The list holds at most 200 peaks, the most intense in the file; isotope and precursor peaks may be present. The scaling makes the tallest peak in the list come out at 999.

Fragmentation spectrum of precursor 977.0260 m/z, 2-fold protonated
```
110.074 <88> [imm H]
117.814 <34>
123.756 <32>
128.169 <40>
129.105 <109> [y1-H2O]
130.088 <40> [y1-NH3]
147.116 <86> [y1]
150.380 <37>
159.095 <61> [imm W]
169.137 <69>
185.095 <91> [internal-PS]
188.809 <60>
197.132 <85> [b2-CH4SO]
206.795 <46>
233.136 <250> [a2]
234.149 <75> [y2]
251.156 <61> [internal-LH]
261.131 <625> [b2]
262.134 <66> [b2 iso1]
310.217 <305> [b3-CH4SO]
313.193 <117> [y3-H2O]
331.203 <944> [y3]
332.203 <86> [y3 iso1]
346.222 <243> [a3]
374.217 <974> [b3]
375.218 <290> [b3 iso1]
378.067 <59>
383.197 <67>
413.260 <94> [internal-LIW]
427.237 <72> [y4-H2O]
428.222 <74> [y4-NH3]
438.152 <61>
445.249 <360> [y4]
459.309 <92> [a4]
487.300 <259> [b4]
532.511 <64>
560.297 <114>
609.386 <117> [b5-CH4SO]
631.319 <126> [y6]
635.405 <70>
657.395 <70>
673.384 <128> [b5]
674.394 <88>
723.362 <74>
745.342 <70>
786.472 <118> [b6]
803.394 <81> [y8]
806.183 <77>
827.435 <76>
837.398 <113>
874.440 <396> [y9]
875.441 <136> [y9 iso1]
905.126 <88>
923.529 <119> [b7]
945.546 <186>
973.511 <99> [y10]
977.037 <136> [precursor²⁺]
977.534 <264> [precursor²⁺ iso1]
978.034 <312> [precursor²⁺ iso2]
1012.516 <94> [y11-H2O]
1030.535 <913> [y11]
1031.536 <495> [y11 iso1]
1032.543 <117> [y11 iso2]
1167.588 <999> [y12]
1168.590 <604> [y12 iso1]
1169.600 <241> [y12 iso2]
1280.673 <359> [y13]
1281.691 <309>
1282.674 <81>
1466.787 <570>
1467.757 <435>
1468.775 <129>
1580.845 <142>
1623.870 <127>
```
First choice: M[Oxidation]LLIWLHGVATAGENPSK 99%
Formula: C88H141N23O25S | Monoisotopic mass: 1952.0190 Da | Intensity explained: 77% | Cleavages seen: 14 of 17 | Protein match: Ankyrin repeat and death domain-containing protein 1A (ANKDD1A, Q495B1) | Taxon: Homo sapiens | Measured neutral mass: 1952.037 Da | Order taken from the database: M1-L2, T11-A12, G13-E14

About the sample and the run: The biological source of the sample is Homo sapiens. The proteins were cleaved with trypsin. Tandem mass spectra were obtained by HCD.